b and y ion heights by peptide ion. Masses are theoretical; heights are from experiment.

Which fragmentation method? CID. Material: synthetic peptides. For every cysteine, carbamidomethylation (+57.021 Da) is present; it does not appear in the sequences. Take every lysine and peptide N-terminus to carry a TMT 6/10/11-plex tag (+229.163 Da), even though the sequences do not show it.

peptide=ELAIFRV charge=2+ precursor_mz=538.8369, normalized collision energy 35
359.213 200 b1
472.297 200 b2
480.297 999 b6^2
543.334 200 b3
605.377 100 y5
656.418 699 b4
718.461 300 y6
803.486 300 b5

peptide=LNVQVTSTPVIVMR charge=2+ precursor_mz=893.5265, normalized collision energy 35
306.159 60 y2
343.254 430 b1
405.228 70 y3
457.297 719 b2
502.284 50 y9^2
518.312 60 y4
551.818 80 y10^2
556.366 709 b3
615.847 170 y11^2
617.380 110 y5
665.382 120 y12^2
684.424 969 b4
714.433 549 y6
722.403 190 y13^2
783.493 490 b5
815.481 320 y7
902.513 240 y8
971.572 280 b7
1003.560 999 y9
1072.620 360 b8
1102.629 649 y10
1169.673 120 b9
1230.688 949 y11
1268.741 80 b10
1329.756 290 y12
1381.825 80 b11
1443.799 549 y13
1480.894 80 b12
1611.934 240 b13

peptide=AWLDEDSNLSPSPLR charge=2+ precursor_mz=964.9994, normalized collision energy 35
301.207 110 b1
385.256 30 y3
442.253 20 y8^2
485.769 20 y9^2
487.287 220 b2
569.341 140 y5
600.371 150 b3
607.804 10 y11^2
656.373 190 y6
715.398 999 b4
769.457 80 y7
844.440 190 b5
883.500 80 y8
959.467 10 b6
970.532 330 y9
1046.499 40 b7
1085.559 160 y10
1160.542 120 b8
1214.601 629 y11
1273.626 130 b9
1329.628 190 y12
1360.658 180 b10
1442.712 140 y13
1544.743 40 b12
1628.792 150 y14
1754.880 40 b14

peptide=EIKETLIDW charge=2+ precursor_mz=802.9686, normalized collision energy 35
359.213 30 b1
472.297 30 b2
479.802 60 b4^2
530.326 110 b5^2
586.868 230 b6^2
643.410 380 b7^2
700.924 999 b8^2
958.597 10 b4
1059.645 20 b5
1133.640 20 y7
1172.729 20 b6
1246.724 20 y8
1285.813 10 b7

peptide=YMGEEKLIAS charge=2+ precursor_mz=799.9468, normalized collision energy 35
393.234 60 b1
524.274 40 b2
581.295 20 b3
598.823 120 b6^2
655.365 559 b7^2
710.338 70 b4
711.907 999 b8^2
747.426 669 b9^2
760.513 60 y5
839.381 60 b5
889.556 60 y6
1018.598 10 y7
1075.620 60 y8
1206.660 60 y9

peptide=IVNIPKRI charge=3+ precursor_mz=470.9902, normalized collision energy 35
343.254 166 b1
371.760 166 y4^2
442.323 166 b2
534.858 333 y7^2
556.366 999 b3
562.384 333 b6^2
669.450 166 b4

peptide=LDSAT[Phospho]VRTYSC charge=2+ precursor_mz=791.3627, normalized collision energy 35
266.081 30 y2
343.254 120 b1
393.184 10 y6^2
429.144 80 y3
458.281 999 b2
483.691 10 y7^2
519.210 70 y8^2
526.771 270 b7^2
530.192 609 y4
545.313 100 b3
562.726 20 y9^2
577.294 240 b8^2
616.350 160 b4
620.239 50 y10^2
658.826 100 b9^2
686.293 310 y5
702.342 150 b10^2
785.361 90 y6
797.364 290 b5
896.433 180 b6
966.375 100 y7
1037.412 60 y8
1052.534 90 b7
1124.444 490 y9
1153.582 40 b8
1239.471 70 y10
1316.645 10 b9